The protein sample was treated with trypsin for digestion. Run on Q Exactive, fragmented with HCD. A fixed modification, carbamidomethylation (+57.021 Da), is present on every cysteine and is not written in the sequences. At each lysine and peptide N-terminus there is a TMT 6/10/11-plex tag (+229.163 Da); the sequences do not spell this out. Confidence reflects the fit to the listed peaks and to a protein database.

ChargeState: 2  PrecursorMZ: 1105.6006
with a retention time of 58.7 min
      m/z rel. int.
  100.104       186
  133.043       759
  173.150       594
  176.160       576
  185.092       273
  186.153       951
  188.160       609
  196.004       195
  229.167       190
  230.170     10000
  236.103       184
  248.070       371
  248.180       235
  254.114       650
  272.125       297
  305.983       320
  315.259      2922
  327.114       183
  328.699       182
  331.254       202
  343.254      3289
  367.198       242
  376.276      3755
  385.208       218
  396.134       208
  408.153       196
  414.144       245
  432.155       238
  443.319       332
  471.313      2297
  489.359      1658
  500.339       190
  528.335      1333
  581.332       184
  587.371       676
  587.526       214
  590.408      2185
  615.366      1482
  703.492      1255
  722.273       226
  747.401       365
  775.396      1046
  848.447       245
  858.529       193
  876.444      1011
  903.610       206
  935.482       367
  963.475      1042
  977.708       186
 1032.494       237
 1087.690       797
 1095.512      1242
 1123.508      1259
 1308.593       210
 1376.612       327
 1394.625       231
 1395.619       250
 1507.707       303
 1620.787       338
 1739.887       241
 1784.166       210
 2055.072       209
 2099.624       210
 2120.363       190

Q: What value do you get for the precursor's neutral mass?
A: Mass (neutral) 2209.187 Da, computed as (m/z − 1.00728) × 2.

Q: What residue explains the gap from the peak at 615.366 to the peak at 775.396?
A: The residue mass of cysteine (C) with carbamidomethylation is 160.031, which matches the gap of 160.030.

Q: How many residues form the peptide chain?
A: A total of 16 residues.

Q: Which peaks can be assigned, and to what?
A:
133.043	imm C(cam)
185.092	internal PS
230.170	whole tag
248.070	internal SC
254.114	internal PSS-H2O
272.125	internal PSS
315.259	a_1
343.254	b_1
376.276	y_1
385.208	internal PSSI
432.155	internal SCPS
443.319	a_2
471.313	b_2
489.359	y_2
500.339	a_3
528.335	b_3
587.371	a_4
590.408	y_3
615.366	b_4
703.492	y_4
747.401	a_5
775.396	b_5
848.447	a_6
876.444	b_6
903.610	y_6
935.482	a_7
963.475	b_7
1087.690	y_8
1095.512	a_8
1123.508	b_8
1376.612	b_11-H2O
1394.625	b_11
1395.619	b_11+i
1507.707	b_12
1620.787	b_13
1739.887	y_14

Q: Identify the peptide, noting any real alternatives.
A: LQGSCTSCPSSIITLK
P(correct): 99%

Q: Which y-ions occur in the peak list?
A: y1, y2, y3, y4, y6, y8 and y14.

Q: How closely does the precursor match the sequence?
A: The computed m/z is 1105.5999; the error is therefore +0.6 ppm.

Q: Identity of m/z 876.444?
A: The ion b_6 gives the peak at m/z 876.444; it corresponds to the first 6 residues (LQGSCT), charge 1+.